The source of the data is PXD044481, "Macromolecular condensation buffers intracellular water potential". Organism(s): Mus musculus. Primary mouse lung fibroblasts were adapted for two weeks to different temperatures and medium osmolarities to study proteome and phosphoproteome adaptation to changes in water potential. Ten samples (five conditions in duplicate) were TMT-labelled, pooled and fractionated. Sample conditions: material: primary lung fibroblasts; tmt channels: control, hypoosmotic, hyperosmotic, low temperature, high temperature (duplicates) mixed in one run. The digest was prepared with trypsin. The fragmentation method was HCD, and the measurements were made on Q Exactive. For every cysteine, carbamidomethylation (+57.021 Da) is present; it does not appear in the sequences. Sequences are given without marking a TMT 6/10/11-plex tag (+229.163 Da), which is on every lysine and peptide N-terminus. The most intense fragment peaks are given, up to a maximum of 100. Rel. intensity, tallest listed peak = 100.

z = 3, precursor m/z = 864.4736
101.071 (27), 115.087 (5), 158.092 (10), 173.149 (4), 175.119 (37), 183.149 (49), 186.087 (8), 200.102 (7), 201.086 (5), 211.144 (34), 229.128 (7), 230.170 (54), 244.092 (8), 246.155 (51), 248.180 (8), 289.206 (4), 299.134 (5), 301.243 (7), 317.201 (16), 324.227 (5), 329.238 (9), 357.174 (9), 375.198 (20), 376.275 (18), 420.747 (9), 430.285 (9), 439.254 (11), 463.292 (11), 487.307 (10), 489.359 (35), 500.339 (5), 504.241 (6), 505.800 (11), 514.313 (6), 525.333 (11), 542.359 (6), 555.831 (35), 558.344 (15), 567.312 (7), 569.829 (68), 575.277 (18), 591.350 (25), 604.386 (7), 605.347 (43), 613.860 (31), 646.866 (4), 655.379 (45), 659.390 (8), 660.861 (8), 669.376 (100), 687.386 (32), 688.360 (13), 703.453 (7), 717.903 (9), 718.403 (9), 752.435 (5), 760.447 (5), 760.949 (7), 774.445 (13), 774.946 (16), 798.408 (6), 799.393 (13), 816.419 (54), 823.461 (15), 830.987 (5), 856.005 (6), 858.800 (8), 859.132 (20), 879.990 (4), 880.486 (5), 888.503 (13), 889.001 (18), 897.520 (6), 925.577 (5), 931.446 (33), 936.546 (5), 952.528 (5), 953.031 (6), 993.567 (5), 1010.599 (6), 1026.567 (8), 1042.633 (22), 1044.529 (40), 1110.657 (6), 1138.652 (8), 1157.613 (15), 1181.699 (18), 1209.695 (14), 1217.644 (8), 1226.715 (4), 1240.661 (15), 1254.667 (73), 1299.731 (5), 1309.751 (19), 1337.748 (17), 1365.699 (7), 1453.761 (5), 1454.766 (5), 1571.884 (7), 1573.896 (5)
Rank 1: VGRPSNIGQAQPIIDQLAEEAR, very high, 99%
Molecular formula: C108[13C]4H188N33[15N]O36
Precursor mass error: -1.6 ppm
Explained intensity: 72%
Bonds covered: 17 of 21
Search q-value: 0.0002
From protein: Poly(U)-binding-splicing factor PUF60 (Puf60, Q3UEB3)
Position in protein: 207-228
Fragment annotation: {"101.071": "imm. Q", "158.092": "y1-17", "175.119": "y1", "183.149": "internal PI-28", "186.087": "internal GQ", "200.102": "internal QA", "201.086": "internal AE", "211.144": "internal PI", "229.128": "y2-17", "230.170": "whole tag", "244.092": "internal DQ", "246.155": "y2", "299.134": "internal PSN", "301.243": "a1", "324.227": "internal PII", "329.238": "b1", "357.174": "internal IDQ", "375.198": "y3", "420.747": "b6^2+", "439.254": "internal PIID", "504.241": "y4", "505.800": "b8^2+", "525.333": "b3-17", "542.359": "b3", "567.312": "internal PIIDQ", "569.829": "b9^2+", "575.277": "y5", "605.347": "b10^2+", "660.861": "b11-17^2+", "669.376": "b11^2+", "688.360": "y6", "717.903": "b12^2+", "718.403": "b12^2+ isotope", "774.445": "b13^2+", "774.946": "b13^2+ isotope", "798.408": "y7-18", "799.393": "y7-17", "816.419": "y7", "823.461": "b6-17", "830.987": "b14^2+", "858.800": "prec-17^3+", "859.132": "prec-17^3+ isotope", "879.990": "b15-17^2+", "880.486": "b15-17^2+ isotope", "888.503": "b15^2+", "889.001": "b15^2+ isotope", "931.446": "y8", "936.546": "b7-17", "952.528": "b16^2+", "953.031": "b16^2+ isotope", "993.567": "b8-17", "1010.599": "b8", "1044.529": "y9", "1110.657": "a9", "1138.652": "b9", "1157.613": "y10", "1181.699": "a10", "1209.695": "b10", "1254.667": "y11", "1309.751": "a11", "1337.748": "b11", "1365.699": "y12-17", "1453.761": "y13", "1454.766": "y13 isotope"}
Likely interfering peptide: SLGAEPLEVDLK (2+), giving y1 376.275, b2 430.285, b3 487.307, y2 489.359, b4 558.344, y3 604.386, b5 687.386, y4 703.453, b7 897.520, b8 1026.567, y7 1042.633, b10 1240.661, y10 1299.731